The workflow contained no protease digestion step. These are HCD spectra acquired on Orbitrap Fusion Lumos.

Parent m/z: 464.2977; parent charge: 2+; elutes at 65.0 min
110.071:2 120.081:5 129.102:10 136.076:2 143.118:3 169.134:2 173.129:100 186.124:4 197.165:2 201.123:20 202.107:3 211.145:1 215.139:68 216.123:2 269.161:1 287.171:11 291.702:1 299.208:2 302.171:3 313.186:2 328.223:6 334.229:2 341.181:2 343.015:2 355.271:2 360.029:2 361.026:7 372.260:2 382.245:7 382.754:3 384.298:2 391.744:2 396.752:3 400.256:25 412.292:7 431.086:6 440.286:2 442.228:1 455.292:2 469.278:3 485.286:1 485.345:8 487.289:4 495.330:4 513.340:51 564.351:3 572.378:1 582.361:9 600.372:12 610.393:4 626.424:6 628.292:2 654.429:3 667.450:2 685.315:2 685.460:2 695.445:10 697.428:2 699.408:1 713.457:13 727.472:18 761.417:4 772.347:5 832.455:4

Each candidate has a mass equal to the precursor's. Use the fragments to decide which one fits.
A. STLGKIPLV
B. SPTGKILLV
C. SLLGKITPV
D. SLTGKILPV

D (SLTGKILPV). Matching b and y ions: 6 for A, 2 for B, 4 for C and 9 for D.

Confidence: very strong, 99%
Fragment matches: 173.129 a2 | 186.124 int. GK | 201.123 b2 | 211.145 int. LP | 215.139 y2 | 269.161 int. TGK-H2O | 287.171 int. TGK | 299.208 int. GKI | 302.171 b3 | 328.223 y3 | 341.181 b4-H2O | 355.271 int. KIL | 396.752 b8-H2O++ | 400.256 int. LTGK | 412.292 int. GKIL | 455.292 prec-H2O++ | 469.278 b5-H2O | 487.289 b5 | 572.378 a6 | 582.361 b6-H2O | 600.372 b6 | 626.424 y6 | 685.460 a7 | 695.445 b7-H2O | 713.457 b7 | 727.472 y7